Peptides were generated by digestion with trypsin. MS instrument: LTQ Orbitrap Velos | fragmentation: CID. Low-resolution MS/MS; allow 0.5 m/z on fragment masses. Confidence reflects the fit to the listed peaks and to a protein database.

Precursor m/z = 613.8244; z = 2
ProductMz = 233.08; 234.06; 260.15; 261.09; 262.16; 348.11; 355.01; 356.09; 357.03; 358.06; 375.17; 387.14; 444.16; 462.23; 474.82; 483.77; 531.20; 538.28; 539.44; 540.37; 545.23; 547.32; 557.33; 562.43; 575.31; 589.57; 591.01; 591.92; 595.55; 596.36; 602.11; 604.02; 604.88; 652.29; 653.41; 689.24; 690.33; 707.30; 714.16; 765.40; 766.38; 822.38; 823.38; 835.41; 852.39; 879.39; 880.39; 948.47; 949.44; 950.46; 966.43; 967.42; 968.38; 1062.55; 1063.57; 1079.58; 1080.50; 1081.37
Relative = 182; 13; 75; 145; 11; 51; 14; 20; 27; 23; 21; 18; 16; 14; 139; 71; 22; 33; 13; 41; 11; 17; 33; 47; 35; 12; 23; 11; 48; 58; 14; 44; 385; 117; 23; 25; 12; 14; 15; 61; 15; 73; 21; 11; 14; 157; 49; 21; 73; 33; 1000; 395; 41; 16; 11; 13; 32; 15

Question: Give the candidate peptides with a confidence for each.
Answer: FLSGGINYDIK 99%

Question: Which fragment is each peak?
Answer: y9 966.43, parent-H2O(2+) 604.88, a2 233.08, y8 879.39, b2 261.09, y9-H2O(2+) 474.82, y5 652.29, y2 260.15, y7 822.38, y9(2+) 483.77, y6 765.40, b3 348.11, y8 iso1 880.39, y10(2+) 540.37, b6 575.31, y4 538.28, b6-H2O 557.33, b10 1080.50, b7 689.24, y5 iso1 653.41, y9-H2O 948.47, y3 375.17, y7 iso1 823.38, b10 iso1 1081.37, y6 iso1 766.38, b5 462.23, b8 852.39, y4 iso1 539.44, b7 iso1 690.33

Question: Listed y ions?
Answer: y2, y3, y4, y5, y6, y7, y8, y9 and y10.

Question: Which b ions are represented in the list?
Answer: b2, b3, b5, b6, b7, b8 and b10.

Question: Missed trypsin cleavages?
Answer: Missed cleavages: none.

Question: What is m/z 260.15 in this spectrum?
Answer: m/z: 260.15 | Ion: y2 | Description: the last 2 residues (IK), charge 1+